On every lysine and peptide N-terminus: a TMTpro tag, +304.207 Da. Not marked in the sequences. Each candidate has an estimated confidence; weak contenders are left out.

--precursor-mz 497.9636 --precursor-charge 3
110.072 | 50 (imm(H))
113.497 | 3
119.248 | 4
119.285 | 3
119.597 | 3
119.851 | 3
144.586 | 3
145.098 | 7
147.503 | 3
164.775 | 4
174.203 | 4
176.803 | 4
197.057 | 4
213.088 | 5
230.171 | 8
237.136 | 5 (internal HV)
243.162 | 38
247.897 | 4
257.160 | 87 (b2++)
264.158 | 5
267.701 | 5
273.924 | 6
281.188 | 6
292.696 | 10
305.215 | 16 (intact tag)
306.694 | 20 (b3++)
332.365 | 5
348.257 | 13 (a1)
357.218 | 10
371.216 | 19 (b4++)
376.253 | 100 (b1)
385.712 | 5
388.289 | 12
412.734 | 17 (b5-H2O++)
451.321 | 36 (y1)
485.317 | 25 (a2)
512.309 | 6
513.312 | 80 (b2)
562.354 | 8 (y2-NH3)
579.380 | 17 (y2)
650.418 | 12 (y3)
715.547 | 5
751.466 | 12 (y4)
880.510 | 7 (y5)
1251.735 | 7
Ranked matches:
  AHVETAQK | 99%
Chemical formula: C53[13C]14H112N14[15N]4O19
Calculated mass: 1490.8702 Da
Precursor mass error: -0.8 ppm
Share of listed intensity explained: 74%
Cleavages seen: 7 of 7
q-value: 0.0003
Source protein: Leucine-rich repeat-containing protein 57 (Lrrc57, Q9D1G5)
Location: 8-15
Protein's organism: Mus musculus

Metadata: Species sampled: Mus musculus. The protease used was trypsin. Spectra from Orbitrap Fusion.